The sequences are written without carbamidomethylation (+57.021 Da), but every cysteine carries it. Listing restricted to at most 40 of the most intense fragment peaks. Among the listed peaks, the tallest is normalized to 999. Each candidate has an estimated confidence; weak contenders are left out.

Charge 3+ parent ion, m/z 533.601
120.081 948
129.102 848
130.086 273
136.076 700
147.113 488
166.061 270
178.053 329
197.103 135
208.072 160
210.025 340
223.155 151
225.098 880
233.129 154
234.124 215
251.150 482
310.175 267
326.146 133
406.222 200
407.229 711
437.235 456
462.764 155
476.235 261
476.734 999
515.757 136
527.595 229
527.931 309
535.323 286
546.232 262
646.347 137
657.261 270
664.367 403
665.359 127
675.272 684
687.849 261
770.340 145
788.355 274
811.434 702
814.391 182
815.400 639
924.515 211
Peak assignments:
m/z 120.081: imm F
m/z 129.102: y1-H2O
m/z 130.086: y1-NH3
m/z 136.076: imm Y
m/z 147.113: y1
m/z 197.103: a2
m/z 225.098: b2
m/z 310.175: y2
m/z 326.146: b3
m/z 406.222: y6^2
m/z 407.229: y3
m/z 462.764: y7^2
m/z 527.595: precursor-H2O^3
m/z 527.931: precursor-H2O^3 13C
m/z 535.323: y4
m/z 546.232: b5
m/z 657.261: b6-H2O
m/z 664.367: y5
m/z 675.272: b6
m/z 687.849: y11^2
m/z 770.340: b7-H2O
m/z 788.355: b7
m/z 811.434: y6
m/z 924.515: y7
Candidates, best first:
1. SHTGYELFEKPYK - 99%
Mods: none
Chemical formula: C75H107N17O22
Monoisotopic mass: 1597.7777 Da
Explained intensity: 66%
Bond coverage: 10 of 12
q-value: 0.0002
Precursor neutral mass: 1597.781 Da
Order taken from the database: S1-H2, G4-Y5

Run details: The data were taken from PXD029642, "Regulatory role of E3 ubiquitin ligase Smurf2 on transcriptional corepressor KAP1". The origin of the sample is Homo sapiens. The peptides come from proteins digested with trypsin. The peptide ions were fragmented by HCD; the mass spectrometer was Q Exactive.